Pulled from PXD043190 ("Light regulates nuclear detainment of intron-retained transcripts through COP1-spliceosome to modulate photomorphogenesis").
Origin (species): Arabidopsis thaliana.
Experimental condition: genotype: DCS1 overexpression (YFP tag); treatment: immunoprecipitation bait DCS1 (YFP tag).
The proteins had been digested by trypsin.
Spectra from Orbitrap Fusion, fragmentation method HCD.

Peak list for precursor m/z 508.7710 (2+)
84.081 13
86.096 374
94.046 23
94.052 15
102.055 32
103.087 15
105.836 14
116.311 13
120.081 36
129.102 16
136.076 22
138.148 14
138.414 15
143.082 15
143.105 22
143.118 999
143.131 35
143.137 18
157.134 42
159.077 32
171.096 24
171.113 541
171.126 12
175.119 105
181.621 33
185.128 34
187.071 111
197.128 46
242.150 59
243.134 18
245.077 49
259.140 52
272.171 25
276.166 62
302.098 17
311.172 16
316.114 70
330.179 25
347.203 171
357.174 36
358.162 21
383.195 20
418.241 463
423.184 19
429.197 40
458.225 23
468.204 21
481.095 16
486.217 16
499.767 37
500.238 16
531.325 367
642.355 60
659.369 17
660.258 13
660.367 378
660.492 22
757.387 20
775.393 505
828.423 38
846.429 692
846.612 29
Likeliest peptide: GLADELAATR
Confidence: 99%
Other candidates: nothing close
Elemental formula: C42H73N13O16
Theoretical neutral mass: 1015.5298 Da
Intensity explained: 90%
Backbone bonds with an ion: 8 of 9
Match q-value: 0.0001
Cleavage: one end was not made by the enzyme
Order not shown by the fragments: G1-L2
Peak annotations: 143.12 a2; 846.43 y8; 171.11 b2; 775.39 y7; 418.24 y4; 660.37 y6; 86.10 Imm-L/I; 531.33 y5; 347.20 y3; 187.07 internal AD; 175.12 y1; 316.11 internal ADE; 276.17 y2; 642.36 y6-H2O; 242.15 b3; 259.14 y2-NH3; 245.08 internal DE; 157.13 internal LA-CO; 429.20 internal LADE; 828.42 y8-H2O; 499.77 precursor-H2O²⁺; 357.17 b4; 185.13 internal LA; 102.06 Imm-E; 159.08 internal AD-CO; 330.18 y3-NH3; 458.23 a5; 358.16 internal DEL; 468.20 b5-H2O; 757.39 y7-H2O; 243.13 internal EL; 486.22 b5; 143.08 internal AA